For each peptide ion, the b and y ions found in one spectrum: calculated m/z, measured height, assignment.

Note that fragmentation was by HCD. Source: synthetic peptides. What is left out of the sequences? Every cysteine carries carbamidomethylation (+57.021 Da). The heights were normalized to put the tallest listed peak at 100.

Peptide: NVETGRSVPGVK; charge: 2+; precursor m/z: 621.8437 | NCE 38
```
1. 147.113,69% <y1>
2. 214.119,42% <b2>
3. 246.181,18% <y2>
4. 303.203,14% <y3>
5. 343.161,12% <b3>
6. 372.685,2% <b7++>
7. 400.255,100% <y4>
8. 444.209,5% <b4>
9. 450.767,9% <y9++>
10. 499.257,2% <b10++>
11. 499.324,2% <y5>
12. 515.288,8% <y10++>
13. 564.822,11% <y11++>
14. 586.356,3% <y6>
15. 657.331,10% <b6>
16. 742.457,2% <y7>
17. 744.363,29% <b7>
18. 799.478,17% <y8>
19. 843.432,52% <b8>
20. 900.526,47% <y9>
21. 997.506,66% <b10>
22. 1029.569,94% <y10>
23. 1096.575,21% <b11>
24. 1128.637,4% <y11>
```

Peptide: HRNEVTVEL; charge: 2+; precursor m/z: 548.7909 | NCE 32
```
1. 132.102,51% <y1>
2. 261.145,10% <y2>
3. 269.130,14% <b4++>
4. 294.167,5% <b2>
5. 318.664,33% <b5++>
6. 369.188,100% <b6++>
7. 418.722,47% <b7++>
8. 483.244,45% <b8++>
9. 537.253,28% <b4>
10. 636.321,34% <b5>
11. 737.369,64% <b6>
12. 836.437,59% <b7>
13. 959.516,5% <y8>
14. 965.480,42% <b8>
```

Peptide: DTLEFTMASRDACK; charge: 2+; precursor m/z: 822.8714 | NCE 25
```
1. 307.143,33% <y2>
2. 378.181,67% <y3>
3. 459.209,67% <b4>
4. 593.771,67% <y10++>
5. 658.292,67% <y11++>
6. 714.834,67% <y12++>
7. 736.341,33% <y6>
8. 765.358,100% <y13++>
9. 807.378,67% <y7>
10. 938.418,67% <y8>
11. 1039.466,100% <y9>
12. 1186.534,100% <y10>
13. 1267.562,33% <b11>
14. 1315.577,33% <y11>
15. 1338.599,33% <b12>
```

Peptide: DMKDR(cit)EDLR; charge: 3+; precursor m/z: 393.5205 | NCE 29
```
1. 175.119,23% <y1>
2. 247.075,3% <b2>
3. 288.203,100% <y2>
4. 375.170,3% <b3>
5. 403.230,46% <y3>
6. 466.743,6% <y7++>
7. 490.197,6% <b4>
8. 532.273,19% <y4>
```

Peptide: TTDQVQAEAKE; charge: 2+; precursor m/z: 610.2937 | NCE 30
```
1. 148.060,32% <y1>
2. 203.103,63% <b2>
3. 276.155,43% <y2>
4. 318.130,16% <b3>
5. 347.193,34% <y3>
6. 446.188,34% <b4>
7. 476.235,22% <y4>
8. 509.246,11% <y9++>
9. 545.257,14% <b5>
10. 547.272,51% <y5>
11. 559.770,16% <y10++>
12. 675.331,58% <y6>
13. 774.399,56% <y7>
14. 902.458,32% <y8>
15. 1017.485,100% <y9>
```

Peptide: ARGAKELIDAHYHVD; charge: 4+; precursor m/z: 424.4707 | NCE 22
```
1. 134.045,32% <y1>
2. 233.113,18% <y2>
3. 242.653,6% <b5++>
4. 307.174,13% <b6++>
5. 335.651,8% <y5++>
6. 356.204,24% <b4>
7. 363.716,14% <b7++>
8. 371.169,100% <y6++>
9. 388.216,8% <b11+++>
10. 428.683,15% <y7++>
11. 477.772,87% <b9++>
12. 484.299,25% <b5>
13. 485.225,21% <y8++>
14. 488.257,100% <b13+++>
15. 521.279,11% <b14+++>
16. 533.235,13% <y4>
17. 541.767,25% <y9++>
18. 581.820,10% <b11++>
19. 606.288,18% <y10++>
20. 663.352,18% <b12++>
21. 856.358,6% <y7>
```

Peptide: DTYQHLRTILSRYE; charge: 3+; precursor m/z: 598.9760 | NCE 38
```
1. 148.060,21% <y1>
2. 217.082,16% <b2>
3. 311.124,8% <y2>
4. 380.145,2% <b3>
5. 457.728,6% <b7++>
6. 508.251,2% <b8++>
7. 519.291,20% <y8++>
8. 554.257,14% <y4>
9. 575.833,42% <y9++>
10. 644.362,100% <y10++>
11. 645.263,2% <b5>
12. 667.341,27% <y5>
13. 708.391,74% <y11++>
14. 780.425,7% <y6>
15. 789.923,74% <y12++>
16. 840.447,4% <y13++>
17. 881.473,16% <y7>
```